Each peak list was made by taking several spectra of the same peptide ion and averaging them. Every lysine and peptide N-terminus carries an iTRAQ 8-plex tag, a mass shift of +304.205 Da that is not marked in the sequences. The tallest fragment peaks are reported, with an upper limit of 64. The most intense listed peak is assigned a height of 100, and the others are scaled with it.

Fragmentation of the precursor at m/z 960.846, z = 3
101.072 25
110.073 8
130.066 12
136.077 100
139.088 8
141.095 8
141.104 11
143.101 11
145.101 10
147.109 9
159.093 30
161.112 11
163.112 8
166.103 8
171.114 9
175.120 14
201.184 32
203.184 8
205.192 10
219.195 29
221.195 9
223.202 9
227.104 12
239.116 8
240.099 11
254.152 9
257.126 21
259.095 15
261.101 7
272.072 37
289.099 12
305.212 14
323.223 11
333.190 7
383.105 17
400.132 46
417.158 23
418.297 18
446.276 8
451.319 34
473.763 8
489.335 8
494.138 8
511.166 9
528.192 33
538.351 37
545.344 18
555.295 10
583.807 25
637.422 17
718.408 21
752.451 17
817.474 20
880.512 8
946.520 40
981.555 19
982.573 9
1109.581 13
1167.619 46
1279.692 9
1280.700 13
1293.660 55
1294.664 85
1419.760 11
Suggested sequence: LANDVEYGLASYIWTQDVSK (confidence 0.99)
Modified residues: only the fixed ones
Theoretical neutral mass: 2879.5166 Da
Bond coverage: 15 of 19
Order not shown by the fragments: N3-D4, G8-L9, A10-Y12
Peaks accounted for: Y immonium at 136.077, y7 at 1167.619, b6 at 946.520, y2 at 538.351, y1 at 451.319, W immonium at 159.093, Q immonium at 101.072, b4 at 718.408, b5 at 817.474, y6 at 981.555, b1 at 418.297, y4 at 752.451, y3 at 637.422, tag ion at 305.212, y8 at 1280.700, b7 at 1109.581, b11-H2O at 1419.760, b9 at 1279.692, y6 iso1 at 982.573, b2 at 489.335, y5 at 880.512

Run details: The sample was taken from Escherichia coli. Frag. method: HCD.